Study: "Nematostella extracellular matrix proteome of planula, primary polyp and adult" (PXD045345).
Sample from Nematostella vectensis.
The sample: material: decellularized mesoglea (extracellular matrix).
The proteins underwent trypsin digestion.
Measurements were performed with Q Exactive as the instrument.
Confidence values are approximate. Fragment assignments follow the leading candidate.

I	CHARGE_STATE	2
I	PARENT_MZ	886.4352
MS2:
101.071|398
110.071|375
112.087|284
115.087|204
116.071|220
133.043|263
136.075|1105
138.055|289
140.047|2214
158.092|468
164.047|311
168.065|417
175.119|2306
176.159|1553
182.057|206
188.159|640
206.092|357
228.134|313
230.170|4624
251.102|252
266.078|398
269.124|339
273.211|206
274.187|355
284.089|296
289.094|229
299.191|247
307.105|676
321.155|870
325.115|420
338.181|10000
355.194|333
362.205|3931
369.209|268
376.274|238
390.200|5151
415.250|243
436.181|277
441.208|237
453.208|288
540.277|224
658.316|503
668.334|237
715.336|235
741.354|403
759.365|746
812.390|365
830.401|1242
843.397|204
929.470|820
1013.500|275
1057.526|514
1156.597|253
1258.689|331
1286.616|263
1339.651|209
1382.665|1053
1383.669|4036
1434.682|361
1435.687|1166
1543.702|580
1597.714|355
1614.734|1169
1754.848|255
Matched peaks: 175.119 (y1) | 338.181 (y2) | 453.208 (y3) | 715.336 (y5) | 843.397 (y6) | 1013.500 (y8) | 1382.665 (y12) | 390.200 (b1) | 658.316 (b4) | 759.365 (b5) | 830.401 (b6) | 929.470 (b7) | 1057.526 (b8) | 1156.597 (b9) | 1434.682 (b11) | 158.092 (y1-17) | 321.155 (y2-17) | 436.181 (y3-17) | 741.354 (b5-18) | 812.390 (b6-18) | 362.205 (a1) | 228.134 (int(VQ)) | 269.124 (int(PGN)) | 441.208 (int(PGNTA)) | 540.277 (int(PGNTAV)) | 101.071 (Q immonium) | 112.087 (R-17 immonium) | 133.043 (C(cam) immonium) | 136.075 (Y immonium) | 230.170 (intact tag)
Best match: [TMT6plex]-C[Carbamidomethyl]PGNTAVQVYDYR, probability 99%
Modifications: a TMT 6/10/11-plex tag on the N-terminus and carbamidomethylation on C1; Elemental formula: C74[13C]4H119N20[15N]O24S; Error: -0.2 ppm; Source protein: Major vault protein (NEMVEDRAFT_v1g238247, A7RH80); Residues: 541-553; Protein's organism: Nematostella vectensis; Observed mass: 1770.856 Da; Order not fixed by the main ion series: P2-N4